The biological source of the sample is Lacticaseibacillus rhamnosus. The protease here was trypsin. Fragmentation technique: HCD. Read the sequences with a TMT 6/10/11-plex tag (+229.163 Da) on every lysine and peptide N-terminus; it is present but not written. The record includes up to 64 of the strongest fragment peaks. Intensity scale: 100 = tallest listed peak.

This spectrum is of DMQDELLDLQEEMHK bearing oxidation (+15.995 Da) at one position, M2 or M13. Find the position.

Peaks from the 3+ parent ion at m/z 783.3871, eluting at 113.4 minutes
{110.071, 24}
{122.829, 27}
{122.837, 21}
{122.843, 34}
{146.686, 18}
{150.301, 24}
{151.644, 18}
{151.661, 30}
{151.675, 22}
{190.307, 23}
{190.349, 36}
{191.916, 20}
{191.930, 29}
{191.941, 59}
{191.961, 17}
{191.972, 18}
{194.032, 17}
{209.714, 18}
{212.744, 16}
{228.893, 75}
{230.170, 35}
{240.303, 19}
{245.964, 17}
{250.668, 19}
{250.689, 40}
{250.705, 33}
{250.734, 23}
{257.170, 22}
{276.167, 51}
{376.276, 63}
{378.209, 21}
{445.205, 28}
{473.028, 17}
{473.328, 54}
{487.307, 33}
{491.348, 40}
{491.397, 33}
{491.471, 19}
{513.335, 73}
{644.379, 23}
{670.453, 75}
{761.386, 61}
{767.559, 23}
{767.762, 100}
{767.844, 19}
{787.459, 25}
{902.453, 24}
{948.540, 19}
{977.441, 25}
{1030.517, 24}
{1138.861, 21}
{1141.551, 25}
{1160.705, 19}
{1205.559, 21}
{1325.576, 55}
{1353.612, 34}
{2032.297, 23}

The modification lies on M2, hence DM[Oxidation]QDELLDLQEEMHK. Modification at M2 explains y5 at 902.453, b6 at 977.441 and y6 at 1030.517; modification at M13 does not.

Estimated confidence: 0.99
Ions assigned: 376.276 is y1 | 513.335 is y2 | 257.170 is y2++ | 644.379 is y3 | 902.453 is y5 | 1030.517 is y6 | 977.441 is b6 | 1205.559 is b8 | 378.209 is y4-H2O++ | 1141.551 is b8-CH4SO | 110.071 is imm(H) | 230.170 is whole tag